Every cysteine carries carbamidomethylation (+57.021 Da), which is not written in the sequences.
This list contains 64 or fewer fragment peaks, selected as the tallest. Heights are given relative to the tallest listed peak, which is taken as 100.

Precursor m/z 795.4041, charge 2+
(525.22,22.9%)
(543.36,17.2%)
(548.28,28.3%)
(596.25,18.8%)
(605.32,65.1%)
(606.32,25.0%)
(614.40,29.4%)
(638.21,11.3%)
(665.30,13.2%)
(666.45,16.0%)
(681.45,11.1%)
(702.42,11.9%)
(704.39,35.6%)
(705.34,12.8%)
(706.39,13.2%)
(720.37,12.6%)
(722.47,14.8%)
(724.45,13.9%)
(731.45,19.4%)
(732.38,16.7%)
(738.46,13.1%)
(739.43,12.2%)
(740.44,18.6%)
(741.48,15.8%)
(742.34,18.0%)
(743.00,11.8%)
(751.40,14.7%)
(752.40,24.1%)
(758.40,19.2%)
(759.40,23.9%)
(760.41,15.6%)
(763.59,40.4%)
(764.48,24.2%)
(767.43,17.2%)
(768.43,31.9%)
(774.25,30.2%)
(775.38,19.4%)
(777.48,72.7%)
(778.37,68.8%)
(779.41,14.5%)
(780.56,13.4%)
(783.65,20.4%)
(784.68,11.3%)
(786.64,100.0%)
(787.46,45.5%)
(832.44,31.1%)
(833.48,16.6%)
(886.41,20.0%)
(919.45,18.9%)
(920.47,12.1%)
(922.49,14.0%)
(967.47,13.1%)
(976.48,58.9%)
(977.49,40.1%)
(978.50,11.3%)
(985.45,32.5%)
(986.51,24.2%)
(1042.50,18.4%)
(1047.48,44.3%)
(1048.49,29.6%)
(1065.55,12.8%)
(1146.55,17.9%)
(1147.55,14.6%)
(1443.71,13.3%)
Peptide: AEATAVAGSGAVGGCLAK, probability 0.99
Elemental formula: C65H112N20O24S
Precursor error: +3.6 ppm
Intensity explained: 53%
Cleavages seen: 10 of 17
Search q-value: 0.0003
Neutral mass: 1588.794 Da
Order not fixed by the main ion series: A1-A5, G14-A17
Fragment matches:
525.22  b6-H2O
543.36  b6
548.28  y5
596.25  b7-H2O
605.32  y6
606.32  y6 iso1
614.40  b7
704.39  y7
705.34  y7 iso1
740.44  b9-H2O
758.40  b9
775.38  y8
786.64  precursor-H2O++
832.44  y9
833.48  y9 iso1
886.41  b11
919.45  y10
920.47  y10 iso1
967.47  b12-H2O
976.48  y11
977.49  y11 iso1
985.45  b12
986.51  b12 iso1
1042.50  b13
1047.48  y12
1048.49  y12 iso1
1146.55  y13
1147.55  y13 iso1
1443.71  b17

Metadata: Synthetic tryptic peptide pools, 1 h LC gradient, Orbitrap Fusion Lumos, DDA with HCD, ion trap CID, ETD fragmentation methods. The sample: run type: standard; material: synthetic tryptic peptide pool. Peptide fragmentation: CID. Fragments were measured at unit resolution, so match them within 0.5 m/z. Sample: chemically synthesised peptides.